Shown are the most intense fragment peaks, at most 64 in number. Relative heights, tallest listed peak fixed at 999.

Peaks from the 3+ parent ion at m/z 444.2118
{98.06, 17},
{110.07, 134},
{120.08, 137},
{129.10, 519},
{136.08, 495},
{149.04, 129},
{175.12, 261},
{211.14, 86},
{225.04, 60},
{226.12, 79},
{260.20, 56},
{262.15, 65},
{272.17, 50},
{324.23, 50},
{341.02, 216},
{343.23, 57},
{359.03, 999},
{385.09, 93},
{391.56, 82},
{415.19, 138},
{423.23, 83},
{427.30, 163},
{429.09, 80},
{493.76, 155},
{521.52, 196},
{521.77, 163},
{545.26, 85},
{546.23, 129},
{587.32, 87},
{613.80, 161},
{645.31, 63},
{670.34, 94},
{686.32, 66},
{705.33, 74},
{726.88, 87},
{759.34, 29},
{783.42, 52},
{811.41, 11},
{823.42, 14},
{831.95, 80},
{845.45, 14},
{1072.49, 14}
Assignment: REEMVNYFSR (prob. 99%)
Modifications: none; Formula: C57H87N17O18S; Calculated monoisotopic mass: 1329.6136 Da; Mass error: +0.0 ppm; Cleavages seen: 6 of 9; Protein: N-alpha-acetyltransferase 35, NatC auxiliary subunit (Naa35, Q6PHQ8); Protein positions: 322-331; Organism: Mus musculus; Order not shown by the fragments: R1-E3, Y7-F8
Fragment matches: 120.08 = immonium F, 136.08 = immonium Y, 175.12 = y1+, 262.15 = y2+, 415.19 = b3+, 546.23 = b4+, 645.31 = b5+, 686.32 = y5+, 759.34 = b6+

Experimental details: This sample is of Mus musculus origin. Recorded for this sample: material: nuclear extract; extract: GFP-trap immunoprecipitate. Protease: trypsin. The instrument was Q Exactive HF-X, and the fragmentation method was HCD.